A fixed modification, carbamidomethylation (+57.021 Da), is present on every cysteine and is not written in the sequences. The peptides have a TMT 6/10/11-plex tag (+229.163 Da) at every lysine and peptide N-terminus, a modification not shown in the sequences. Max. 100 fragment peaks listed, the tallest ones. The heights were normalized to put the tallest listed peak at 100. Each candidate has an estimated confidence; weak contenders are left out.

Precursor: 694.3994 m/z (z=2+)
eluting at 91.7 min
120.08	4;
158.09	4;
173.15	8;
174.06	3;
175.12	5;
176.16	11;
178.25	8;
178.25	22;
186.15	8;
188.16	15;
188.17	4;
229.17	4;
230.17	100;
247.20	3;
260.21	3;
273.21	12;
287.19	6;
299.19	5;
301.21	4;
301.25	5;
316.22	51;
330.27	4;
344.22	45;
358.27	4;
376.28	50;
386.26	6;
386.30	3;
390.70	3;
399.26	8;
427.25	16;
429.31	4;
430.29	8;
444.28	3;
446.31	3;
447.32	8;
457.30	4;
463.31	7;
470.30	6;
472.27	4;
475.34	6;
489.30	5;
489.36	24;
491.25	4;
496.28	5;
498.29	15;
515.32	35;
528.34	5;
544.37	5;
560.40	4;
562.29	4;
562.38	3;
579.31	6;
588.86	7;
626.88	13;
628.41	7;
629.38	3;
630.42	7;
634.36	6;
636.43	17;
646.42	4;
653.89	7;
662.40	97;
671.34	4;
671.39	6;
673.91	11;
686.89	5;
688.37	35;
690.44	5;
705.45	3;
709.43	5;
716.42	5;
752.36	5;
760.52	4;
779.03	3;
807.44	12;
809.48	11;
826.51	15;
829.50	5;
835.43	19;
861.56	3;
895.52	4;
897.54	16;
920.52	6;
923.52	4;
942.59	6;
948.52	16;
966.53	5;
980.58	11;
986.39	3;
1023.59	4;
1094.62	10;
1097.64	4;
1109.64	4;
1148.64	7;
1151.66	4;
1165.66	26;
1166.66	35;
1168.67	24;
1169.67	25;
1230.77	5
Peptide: NM[+15.9949]AW[+3.9949]FLK
Certainty: 90%
Close rivals: none
Modifications: oxidation on M2 and oxidation to kynurenine on W4
Calculated monoisotopic mass: 1386.7735 Da
Mass error: +7.7 ppm
Bonds covered: 6 of 6
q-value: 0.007
Stretches of unproven order: none
Assignments: y1 (376.28), y2 (489.36), y3 (636.43), y4 (826.51), y5 (897.54), b1 (344.22), b2 (491.25), b3 (562.29), b4 (752.36), y1-H2O (358.27), y4-NH3 (809.48), y6-CH4SO (980.58), b2-CH4SO (427.25), b3-CH4SO (498.29), b4-CH4SO (688.37), b5-CH4SO (835.43), b6-CH4SO (948.52), a1 (316.22), precursor-CH4SO^2 (662.40), imm(F) (120.08), intact tag (230.17)

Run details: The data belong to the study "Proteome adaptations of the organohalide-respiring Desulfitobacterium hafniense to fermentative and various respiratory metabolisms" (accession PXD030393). Source organism: Desulfitobacterium hafniense DCB-2. Sample details: strain: DCB-2; material: cells; extract: OFF-Gel peptide fraction; fraction: 12. Digestion protease: trypsin. The spectra come from Orbitrap Fusion Lumos, and fragmentation was by HCD.